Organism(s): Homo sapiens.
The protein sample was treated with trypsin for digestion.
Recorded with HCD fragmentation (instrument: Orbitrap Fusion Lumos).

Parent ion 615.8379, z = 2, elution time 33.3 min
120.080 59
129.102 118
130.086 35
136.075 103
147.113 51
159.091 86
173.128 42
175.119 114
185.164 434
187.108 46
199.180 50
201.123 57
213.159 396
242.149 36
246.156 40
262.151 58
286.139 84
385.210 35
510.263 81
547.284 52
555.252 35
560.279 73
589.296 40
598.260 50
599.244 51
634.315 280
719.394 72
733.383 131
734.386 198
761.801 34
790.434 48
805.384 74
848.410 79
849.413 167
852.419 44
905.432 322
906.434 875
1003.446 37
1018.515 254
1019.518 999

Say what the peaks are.
175.119 (y1+ +R), 246.156 (y2+ +A), 547.284 (y5+ +TEA), 634.315 (y6+ +S), 733.383 (y7+ +V), 848.410 (y8+ +D), 905.432 (y9+ +G), 1018.515 (y10+ +L), 213.159 (b2+ +VL), 185.164 (a2+), 286.139 (internal LGD), 385.210 (internal LGDV)

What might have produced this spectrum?
VLLGDVSTEAAR
Confidence: secure
Competing matches: nothing close

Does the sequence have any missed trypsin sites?
It has none.

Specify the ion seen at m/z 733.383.
Identity of m/z 733.383: y7+ - the last 7 residues (VSTEAAR), charge 1+.